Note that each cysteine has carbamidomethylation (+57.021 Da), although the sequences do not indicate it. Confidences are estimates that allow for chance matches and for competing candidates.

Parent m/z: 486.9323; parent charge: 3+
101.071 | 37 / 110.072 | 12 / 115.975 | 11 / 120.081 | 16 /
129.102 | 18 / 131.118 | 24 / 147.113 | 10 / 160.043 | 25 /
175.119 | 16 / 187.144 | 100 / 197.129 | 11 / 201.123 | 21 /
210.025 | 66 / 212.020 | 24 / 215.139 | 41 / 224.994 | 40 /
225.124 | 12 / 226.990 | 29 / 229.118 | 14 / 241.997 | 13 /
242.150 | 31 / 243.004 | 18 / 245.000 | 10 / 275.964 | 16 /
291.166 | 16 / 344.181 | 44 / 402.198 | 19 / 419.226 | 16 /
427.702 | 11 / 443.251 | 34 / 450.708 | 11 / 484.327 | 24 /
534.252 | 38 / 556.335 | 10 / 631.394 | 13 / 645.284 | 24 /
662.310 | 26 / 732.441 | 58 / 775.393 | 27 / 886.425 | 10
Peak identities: 147.113 (y1 +K) | 291.166 (y3 +GS) | 419.226 (y4 +Q) | 534.252 (y5 +D) | 662.310 (y6 +Q) | 775.393 (y7 +L) | 215.139 (b2 +TI) | 344.181 (b3 +E) | 443.251 (b4 +V) | 556.335 (b5 +L) | 129.102 (y1-H2O) | 402.198 (y4-NH3) | 645.284 (y6-NH3) | 886.425 (y8-NH3) | 197.129 (b2-H2O) | 187.144 (a2) | 201.123 (internal EV-CO) | 229.118 (internal EV) | 242.150 (internal LQ) | 101.071 (Q immonium)
Ranking:
  TIEVLQLQDQGSK, probability 99%
Mods: none
Precursor mass error: +1.7 ppm
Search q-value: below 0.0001
Species: Homo sapiens

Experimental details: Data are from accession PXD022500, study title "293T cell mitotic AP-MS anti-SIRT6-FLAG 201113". Organism of origin: Homo sapiens. Experimental condition: strain: HEK293T; material: cells; treatment: paclitaxel (mitotic arrest); time: mitosis; medium: DMEM with 10% fetal bovine serum; extract: anti-FLAG immunoprecipitation, in-gel digest. The proteins had been digested by trypsin. MS instrument: Q Exactive HF | fragmentation: HCD.